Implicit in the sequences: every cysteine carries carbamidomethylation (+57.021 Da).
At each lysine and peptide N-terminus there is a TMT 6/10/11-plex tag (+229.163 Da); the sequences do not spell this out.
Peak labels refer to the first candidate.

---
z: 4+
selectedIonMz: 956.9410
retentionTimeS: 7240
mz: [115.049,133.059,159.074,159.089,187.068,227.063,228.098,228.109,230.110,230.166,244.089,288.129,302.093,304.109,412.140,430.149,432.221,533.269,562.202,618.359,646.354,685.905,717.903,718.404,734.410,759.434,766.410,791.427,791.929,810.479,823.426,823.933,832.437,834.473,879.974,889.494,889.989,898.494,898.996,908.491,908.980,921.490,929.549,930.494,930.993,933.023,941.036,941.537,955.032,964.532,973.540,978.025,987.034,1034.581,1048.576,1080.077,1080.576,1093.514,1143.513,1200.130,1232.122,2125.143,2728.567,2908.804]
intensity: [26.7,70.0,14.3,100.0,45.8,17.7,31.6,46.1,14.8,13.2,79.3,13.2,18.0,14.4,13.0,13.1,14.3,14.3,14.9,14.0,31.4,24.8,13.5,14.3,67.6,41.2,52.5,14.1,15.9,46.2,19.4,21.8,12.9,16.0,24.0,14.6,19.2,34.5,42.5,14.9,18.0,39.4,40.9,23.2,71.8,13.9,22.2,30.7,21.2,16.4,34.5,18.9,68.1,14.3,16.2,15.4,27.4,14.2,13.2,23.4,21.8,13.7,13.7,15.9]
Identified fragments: y1-18 (115.049); y1 (133.059); imm W (159.089); cleaved tag (230.166); y2-18 (244.089); y3-17 (302.093); int. TSD (304.109); int. QGDE (430.149); b2 (432.221); b3 (533.269); y6 (562.202); a4 (618.359); b4 (646.354); b5 (759.434); b11^2 (766.410); b12^2 (823.426); b12^2 13C (823.933); b13^2 (879.974); b14-18^2 (921.490); b14^2 (930.494); b15-18^2 (978.025); b15^2 (987.034); b16^2 (1080.077); b16^2 13C (1080.576)
Peptide call: DSTLIM(ox)QLLRDNLTLWTSDTQGDEAEAGEGGEN
Reliability: 90%
Molecular formula: C156[13C]4H255N42[15N]O63S
Calculated mass: 3823.7897 Da
Mass error: -14.3 ppm
Protein match: 14-3-3 protein zeta/delta (Ywhaz, P63101)
Protein positions: 213-245

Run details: The sample analysed here came from Mus musculus. Experimental condition: run type: fraction series; material: striatum; mixed conditions: vehicle + L-dopa and sitagliptin + L-dopa; fraction: fraction 07. Protease for the digest: trypsin. The spectra come from Orbitrap Exploris 240, and fragmentation was by HCD.